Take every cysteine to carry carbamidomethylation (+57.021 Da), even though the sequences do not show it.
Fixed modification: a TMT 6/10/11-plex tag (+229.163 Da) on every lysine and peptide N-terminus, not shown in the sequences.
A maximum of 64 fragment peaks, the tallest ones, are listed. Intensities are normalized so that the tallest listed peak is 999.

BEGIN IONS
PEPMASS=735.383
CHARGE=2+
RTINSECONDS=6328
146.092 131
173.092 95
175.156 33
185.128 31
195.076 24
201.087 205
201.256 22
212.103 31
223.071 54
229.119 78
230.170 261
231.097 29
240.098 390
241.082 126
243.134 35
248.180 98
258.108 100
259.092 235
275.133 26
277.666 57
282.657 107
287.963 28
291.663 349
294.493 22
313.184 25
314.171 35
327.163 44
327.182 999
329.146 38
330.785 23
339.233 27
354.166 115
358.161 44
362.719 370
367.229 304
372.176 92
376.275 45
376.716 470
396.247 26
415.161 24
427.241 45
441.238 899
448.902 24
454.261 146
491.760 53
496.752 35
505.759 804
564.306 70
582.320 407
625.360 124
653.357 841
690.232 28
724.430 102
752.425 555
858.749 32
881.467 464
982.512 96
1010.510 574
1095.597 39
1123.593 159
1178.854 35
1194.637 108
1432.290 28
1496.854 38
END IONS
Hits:
* HSQAVEELAEQ, 90%
Modified residues: only the fixed ones | Theoretical neutral mass: 1468.7361 Da | Explained intensity: 69% | Bonds covered: 9 of 10 | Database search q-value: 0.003 | Taxon: Homo sapiens | Precursor neutral mass: 1468.751 Da | Order not fixed by the main ion series: E10-Q11
Ions assigned: {"173.092": "int. AE-CO", "185.128": "int. LA", "201.087": "int. AE", "229.119": "int. VE", "230.170": "intact tag", "243.134": "int. EL", "258.108": "y2-H2O", "259.092": "y2-NH3", "314.171": "int. ELA", "329.146": "y3-H2O", "339.233": "a1", "354.166": "int. EEL-H2O", "358.161": "int. VEE", "367.229": "b1", "372.176": "int. EEL", "376.716": "b5++", "441.238": "b6++", "454.261": "b2", "496.752": "b7-H2O++", "505.759": "b7++", "564.306": "b3-H2O", "582.320": "b3", "625.360": "a4", "653.357": "b4", "724.430": "a5", "752.425": "b5", "881.467": "b6", "982.512": "a7", "1010.510": "b7", "1095.597": "a8", "1123.593": "b8", "1194.637": "b9"}

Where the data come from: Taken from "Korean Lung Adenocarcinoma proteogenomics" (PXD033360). The sample was prepared from Homo sapiens. enzyme=trypsin. Instrument: Q Exactive; fragmentation: HCD.